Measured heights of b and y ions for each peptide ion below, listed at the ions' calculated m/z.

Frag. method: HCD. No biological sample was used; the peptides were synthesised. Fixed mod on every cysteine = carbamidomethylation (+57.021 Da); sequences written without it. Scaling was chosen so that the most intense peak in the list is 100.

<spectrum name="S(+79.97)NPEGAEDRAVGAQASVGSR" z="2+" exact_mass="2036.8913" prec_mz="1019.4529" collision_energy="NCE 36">
<peak_mz>1002.533 935.954 931.496 878.932 832.427 830.406 775.406 765.885 737.374 704.369 701.855 637.334 579.821 576.310 505.273 418.241 319.172 262.151 175.119</peak_mz>
<i>29 85 20 65 33 3 7 77 5 7 5 31 100 8 8 6 9 2 18</i>
<label>"y(11)" "y(19)²⁺" "y(10)" "y(18)²⁺" "y(9)" "y(17)²⁺" "y(8)" "y(16)²⁺" "y(15)²⁺" "y(7)" "y(14)²⁺" "y(13)²⁺" "y(12)²⁺" "y(6)" "y(5)" "y(4)" "y(3)" "y(2)" "y(1)"</label>
</spectrum>

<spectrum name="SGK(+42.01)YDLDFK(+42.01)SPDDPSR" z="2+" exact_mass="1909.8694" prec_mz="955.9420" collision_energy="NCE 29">
<peak_mz>1596.718 1433.654 1318.627 1205.543 1138.542 1090.516 968.436 943.448 821.368 773.342 706.341 686.310 593.257 589.258 478.230 474.231 359.204 315.166 175.119</peak_mz>
<i>11 16 15 32 4 29 4 27 7 59 7 52 12 3 9 18 100 92 6</i>
<label>"y(13)" "y(12)" "y(11)" "y(10)" "b(9)" "y(9)" "b(8)" "y(8)" "b(7)" "y(7)" "b(6)" "y(6)" "b(5)" "y(5)" "b(4)" "y(4)" "y(3)" "b(3)" "y(1)"</label>
</spectrum>

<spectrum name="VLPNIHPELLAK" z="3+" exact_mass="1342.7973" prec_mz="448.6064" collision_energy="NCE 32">
<peak_mz>1034.599 920.556 807.472 771.451 670.413 622.872 573.361 566.330 517.803 460.782 444.318 404.240 335.710 331.234 218.150 213.160 147.113</peak_mz>
<i>10 14 34 2 100 3 11 61 18 5 13 12 14 11 33 28 30</i>
<label>"y(9)" "y(8)" "y(7)" "b(7)" "y(6)" "y(11)²⁺" "y(5)" "y(10)²⁺" "y(9)²⁺" "y(8)²⁺" "y(4)" "y(7)²⁺" "y(6)²⁺" "y(3)" "y(2)" "b(2)" "y(1)"</label>
</spectrum>

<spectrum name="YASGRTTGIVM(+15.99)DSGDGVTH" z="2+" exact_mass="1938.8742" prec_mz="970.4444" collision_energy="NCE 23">
<peak_mz>1784.812 1683.764 1527.674 1355.626 1268.594 1203.531 1153.567 1033.426 1006.532 934.357 907.463 892.910 888.913 853.394 842.386 809.878 792.852 787.322 737.358 672.295 636.310 585.263 535.262 528.241 517.216 413.214 356.193 257.124 156.077</peak_mz>
<i>16 18 20 3 28 4 7 12 19 16 20 21 3 21 7 9 8 7 4 55 3 7 4 5 2 69 4 84 100</i>
<label>"b(18)" "b(17)" "b(15)" "b(13)" "b(12)" "y(12)" "b(11)" "y(10)" "b(10)" "y(9)" "b(9)" "b(18)²⁺" "y(18)²⁺" "y(17)²⁺" "b(17)²⁺" "y(16)²⁺" "b(16)²⁺" "y(8)" "b(7)" "y(7)" "b(6)" "y(6)" "b(5)" "y(5)" "y(10)²⁺" "y(4)" "y(3)" "y(2)" "y(1)"</label>
</spectrum>

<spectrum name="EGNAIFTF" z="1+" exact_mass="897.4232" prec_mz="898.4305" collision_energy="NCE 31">
<peak_mz>632.304 485.235 414.202 372.151 301.114 267.134</peak_mz>
<i>5 21 4 100 46 12</i>
<label>"b(6)" "b(5)" "y(3)" "b(4)" "b(3)" "y(2)"</label>
</spectrum>

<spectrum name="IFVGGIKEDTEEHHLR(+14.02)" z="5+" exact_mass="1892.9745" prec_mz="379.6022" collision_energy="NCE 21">
<peak_mz>654.321 590.273 576.336 545.281 525.752 512.258 493.251 480.263 474.271 468.238 439.278 436.549 417.714 360.228 353.193 312.495 302.219 288.672 261.160 220.142 189.135</peak_mz>
<i>4 6 2 17 2 100 9 1 4 6 12 7 11 3 10 2 4 8 12 3 3</i>
<label>"y(10)²⁺" "y(9)²⁺" "y(4)" "y(14)³⁺" "y(8)²⁺" "y(13)³⁺" "y(12)³⁺" "b(9)²⁺" "b(5)" "y(7)²⁺" "y(3)" "y(10)³⁺" "y(6)²⁺" "b(3)" "y(5)²⁺" "y(7)³⁺" "y(2)" "y(4)²⁺" "b(2)" "y(3)²⁺" "y(1)"</label>
</spectrum>

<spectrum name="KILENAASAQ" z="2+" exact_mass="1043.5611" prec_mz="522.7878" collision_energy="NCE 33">
<peak_mz>898.499 827.462 740.430 669.393 598.356 484.313 414.235 376.183 370.719 355.270 305.146 242.186 218.114 147.076</peak_mz>
<i>14 9 8 7 3 2 3 1 1 3 5 13 24 100</i>
<label>"b(9)" "b(8)" "b(7)" "b(6)" "b(5)" "b(4)" "b(8)²⁺" "y(4)" "b(7)²⁺" "b(3)" "y(3)" "b(2)" "y(2)" "y(1)"</label>
</spectrum>

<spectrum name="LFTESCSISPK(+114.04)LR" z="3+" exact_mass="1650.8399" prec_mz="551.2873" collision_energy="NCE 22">
<peak_mz>1161.604 1074.572 938.429 914.542 827.510 825.345 769.885 714.426 696.351 645.827 627.394 581.306 537.790 530.341 491.250 362.207 357.716 314.200 288.203 261.160 175.119</peak_mz>
<i>2 1 1 5 4 4 20 32 100 8 28 12 3 1 1 2 14 11 1 26 1</i>
<label>"y(9)" "y(8)" "b(8)" "y(7)" "y(6)" "b(7)" "y(12)²⁺" "y(5)" "y(11)²⁺" "y(10)²⁺" "y(4)" "y(9)²⁺" "y(8)²⁺" "y(3)" "b(4)" "b(3)" "y(5)²⁺" "y(4)²⁺" "y(2)" "b(2)" "y(1)"</label>
</spectrum>

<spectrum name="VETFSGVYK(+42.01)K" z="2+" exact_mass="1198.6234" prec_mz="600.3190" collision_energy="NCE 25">
<peak_mz>1100.562 1053.525 971.520 870.472 723.404 720.356 636.372 621.288 579.350 564.266 550.785 486.263 480.282 435.740 330.166 317.218 229.118 147.113</peak_mz>
<i>13 2 100 33 58 2 29 1 5 3 3 11 18 2 19 7 65 11</i>
<label>"y(9)" "b(9)" "y(8)" "y(7)" "y(6)" "b(7)" "y(5)" "b(6)" "y(4)" "b(5)" "y(9)²⁺" "y(8)²⁺" "y(3)" "y(7)²⁺" "b(3)" "y(2)" "b(2)" "y(1)"</label>
</spectrum>

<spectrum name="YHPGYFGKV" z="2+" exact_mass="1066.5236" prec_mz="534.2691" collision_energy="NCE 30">
<peak_mz>950.452 822.357 767.409 765.336 670.356 618.267 475.730 452.737 450.271 384.208 303.203 301.130 246.181 118.086</peak_mz>
<i>1 6 90 3 2 3 2 7 5 2 4 100 3 3</i>
<label>"b(8)" "b(7)" "y(7)" "b(6)" "y(6)" "b(5)" "b(8)²⁺" "y(8)²⁺" "y(4)" "y(7)²⁺" "y(3)" "b(2)" "y(2)" "y(1)"</label>
</spectrum>